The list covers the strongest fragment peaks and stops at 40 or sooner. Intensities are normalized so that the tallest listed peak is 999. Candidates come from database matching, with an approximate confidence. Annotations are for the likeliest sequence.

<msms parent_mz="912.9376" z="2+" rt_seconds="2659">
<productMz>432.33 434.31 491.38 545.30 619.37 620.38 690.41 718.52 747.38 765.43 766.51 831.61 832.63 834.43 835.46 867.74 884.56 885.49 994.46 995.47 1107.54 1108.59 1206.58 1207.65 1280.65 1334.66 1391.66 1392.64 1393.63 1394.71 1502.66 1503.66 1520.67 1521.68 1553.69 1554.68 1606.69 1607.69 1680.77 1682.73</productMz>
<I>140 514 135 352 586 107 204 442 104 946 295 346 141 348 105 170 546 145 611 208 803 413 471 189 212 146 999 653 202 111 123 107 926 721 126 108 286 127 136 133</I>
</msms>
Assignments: y11 1391.66; y8 1107.54; y11+i 1392.64; y7 994.46; b3 619.37; b1 434.31; y9 1206.58; b4 718.52; y8+i 1108.59; y4 545.30; y6 834.43; b5 831.61; b8 1280.65; y7+i 995.47; a4 690.41; y9+i 1207.65; y10 1334.66; b5+i 832.63; y3 432.33; b2 491.38; b10 1553.69; b10+i 1554.68; b3+i 620.38; y6+i 835.46
Suggested sequence: [+304.2054]-EGQVLC[+57.0215]C[+57.0215]ELC[+57.0215]PR [high, 99%]
Molecular formula: C67[13C]7H125N22[15N]O24S3; Error: -1.6 ppm; Share of listed intensity explained: 62%; Backbone bonds with an ion: 9 of 11; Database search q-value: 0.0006; Stretches of unproven order: C7-E8, P11-R12

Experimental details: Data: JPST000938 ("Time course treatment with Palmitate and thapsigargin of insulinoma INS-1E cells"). Sample source (organism): Rattus rattus. The proteins were cleaved with trypsin. Data were collected with CID fragmentation on LTQ Orbitrap Velos. Expect fragment mass errors of up to 0.5 m/z.